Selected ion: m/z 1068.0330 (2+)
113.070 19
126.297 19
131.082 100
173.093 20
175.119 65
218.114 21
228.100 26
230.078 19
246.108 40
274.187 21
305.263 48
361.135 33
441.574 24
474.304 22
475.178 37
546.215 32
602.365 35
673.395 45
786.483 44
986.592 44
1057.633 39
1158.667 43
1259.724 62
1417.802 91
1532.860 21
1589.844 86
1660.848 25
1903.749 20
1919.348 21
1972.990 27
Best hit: [+57.0215]-TSDNAGDGTTTATVLAQSIVR
Reliability: 70%
Measured neutral mass: 2134.051 Da
Peak labels: a(1) 131.08, internal TA 173.09, y(1) 175.12, a(2) 218.11, b(2)-H2O 228.10, internal DN 230.08, b(2) 246.11, y(2) 274.19, b(3) 361.14, y(4) 474.30, b(4) 475.18, b(5) 546.22, y(5) 602.37, y(6) 673.40, y(7) 786.48, y(9) 986.59, y(10) 1057.63, y(11) 1158.67, y(12) 1259.72, y(14) 1417.80, y(16) 1589.84

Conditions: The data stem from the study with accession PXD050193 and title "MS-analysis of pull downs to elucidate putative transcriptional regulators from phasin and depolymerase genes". Organism of origin: Cupriavidus necator H16. Experimental condition: strain: Re2058/pCB113 (derived from H16); material: promoter pull-down eluate from crude protein extract; medium: mineral salts medium with canola oil and urea; treatment: promoter DNA pull-down. The peptides result from digestion with trypsin. Spectrometer: Q Exactive HF. Charge deconvolution was applied to those fragments whose charge was readable.